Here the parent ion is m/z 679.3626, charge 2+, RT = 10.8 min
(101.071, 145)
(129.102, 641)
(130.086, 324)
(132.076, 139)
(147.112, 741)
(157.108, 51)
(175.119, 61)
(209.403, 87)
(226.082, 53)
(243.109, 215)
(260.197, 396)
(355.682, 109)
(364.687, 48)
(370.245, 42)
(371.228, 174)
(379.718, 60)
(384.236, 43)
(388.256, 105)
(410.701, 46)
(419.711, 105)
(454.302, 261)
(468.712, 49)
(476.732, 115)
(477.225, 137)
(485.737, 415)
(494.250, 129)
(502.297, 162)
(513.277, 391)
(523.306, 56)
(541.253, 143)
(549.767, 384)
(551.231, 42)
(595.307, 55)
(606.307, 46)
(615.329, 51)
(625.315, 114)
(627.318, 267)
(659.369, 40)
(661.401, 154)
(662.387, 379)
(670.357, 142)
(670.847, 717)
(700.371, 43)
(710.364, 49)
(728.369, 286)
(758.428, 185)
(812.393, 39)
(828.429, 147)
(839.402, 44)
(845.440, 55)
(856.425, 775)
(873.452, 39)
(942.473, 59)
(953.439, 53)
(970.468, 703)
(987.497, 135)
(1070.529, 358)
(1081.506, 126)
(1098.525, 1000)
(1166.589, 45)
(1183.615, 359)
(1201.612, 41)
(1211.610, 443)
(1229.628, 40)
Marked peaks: y1 = 147.112 | y2 = 260.197 | y3 = 388.256 | y4 = 502.297 | y7 = 845.440 | y10 = 1201.612 | b3 = 384.236 | b4 = 513.277 | b5 = 627.318 | b6 = 728.369 | b6 2+ = 364.687 | b7 = 856.425 | b8 = 970.468 | b8 2+ = 485.737 | b9 = 1098.525 | b9 2+ = 549.767 | b10 = 1211.610 | b10 2+ = 606.307 | y1-H2O = 129.102 | y1-NH3 = 130.086 | y3-H2O = 370.245 | y3-NH3 = 371.228 | y10-H2O = 1183.615 | b6-H2O 2+ = 355.682 | b7-NH3 = 839.402 | b7-H2O 2+ = 419.711 | b8-NH3 = 953.439 | b8-H2O 2+ = 476.732 | b8-NH3 2+ = 477.225 | b9-NH3 = 1081.506 | b9-NH3 2+ = 541.253 | a6 = 700.371 | a7 = 828.429 | a8 = 942.473 | a9 = 1070.529 | p-H2O 2+ = 670.357 | p-NH3 2+ = 670.847 | internal QN = 243.109 | imm. Q = 101.071
Rank 1: RNLENTQNQIK
Assignment confidence: high
Mass error: -0.2 ppm
Protein match: Uveal autoantigen with coiled-coil domains and ankyrin repeats (UACA, Q9BZF9)
Position in protein: 909-919
Organism: Homo sapiens
Order not shown by the fragments: N2-L3

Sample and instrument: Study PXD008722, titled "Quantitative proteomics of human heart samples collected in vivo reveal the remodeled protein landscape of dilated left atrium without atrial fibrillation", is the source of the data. The biological material was derived from Homo sapiens. Sample details: material: right atrium biopsy; clinical group: mitral valve regurgitation; fraction: 3. Protease for the digest: trypsin. Acquired on Q Exactive with HCD.